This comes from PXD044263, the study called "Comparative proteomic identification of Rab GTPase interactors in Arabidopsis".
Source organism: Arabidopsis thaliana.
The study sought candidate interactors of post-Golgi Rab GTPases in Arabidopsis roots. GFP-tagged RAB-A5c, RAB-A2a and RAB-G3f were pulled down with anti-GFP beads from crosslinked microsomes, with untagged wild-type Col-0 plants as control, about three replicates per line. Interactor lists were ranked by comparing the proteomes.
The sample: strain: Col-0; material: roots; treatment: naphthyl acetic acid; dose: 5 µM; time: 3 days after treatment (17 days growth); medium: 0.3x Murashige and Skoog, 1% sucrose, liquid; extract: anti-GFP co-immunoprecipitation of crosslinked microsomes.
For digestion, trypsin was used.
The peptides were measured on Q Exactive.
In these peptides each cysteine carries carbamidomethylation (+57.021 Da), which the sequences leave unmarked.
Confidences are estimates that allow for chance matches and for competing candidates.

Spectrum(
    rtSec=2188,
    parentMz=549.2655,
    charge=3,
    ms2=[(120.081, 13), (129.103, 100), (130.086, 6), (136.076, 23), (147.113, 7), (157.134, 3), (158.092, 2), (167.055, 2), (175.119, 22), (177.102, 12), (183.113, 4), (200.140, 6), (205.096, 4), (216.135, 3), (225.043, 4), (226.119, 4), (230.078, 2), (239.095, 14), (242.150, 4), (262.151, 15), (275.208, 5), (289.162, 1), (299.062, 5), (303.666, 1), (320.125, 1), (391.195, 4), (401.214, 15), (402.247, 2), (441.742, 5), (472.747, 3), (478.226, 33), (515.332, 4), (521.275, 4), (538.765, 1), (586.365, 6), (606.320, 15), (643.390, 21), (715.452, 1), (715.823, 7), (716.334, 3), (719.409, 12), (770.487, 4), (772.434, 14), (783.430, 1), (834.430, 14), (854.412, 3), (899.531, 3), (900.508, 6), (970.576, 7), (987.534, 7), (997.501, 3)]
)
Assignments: immonium F (120.081); immonium Y (136.076); y1-NH3 (158.092); y1 (175.119); b2 (216.135); y2 (262.151); y5^2 (303.666); GFD internal (320.125); y3 (391.195); y4 (478.226); y5 (606.320); y12^2 (715.823); y6 (719.409); y7 (834.430); y8 (997.501)
Proposed sequence: SKGFDNYDLKSESR
Match probability: 99%
Other possibilities: -
Modified residues: none | Theoretical neutral mass: 1644.7744 Da | Mass error: +0.2 ppm | Intensity explained: 37% | Residues whose order the peaks leave open: S1-K2, G3-N6
Probably mixed in: KAEAIQVLAR (2+), giving b2 (200.140); y5 (586.365); y7 (770.487); y8 (899.531); y9 (970.576)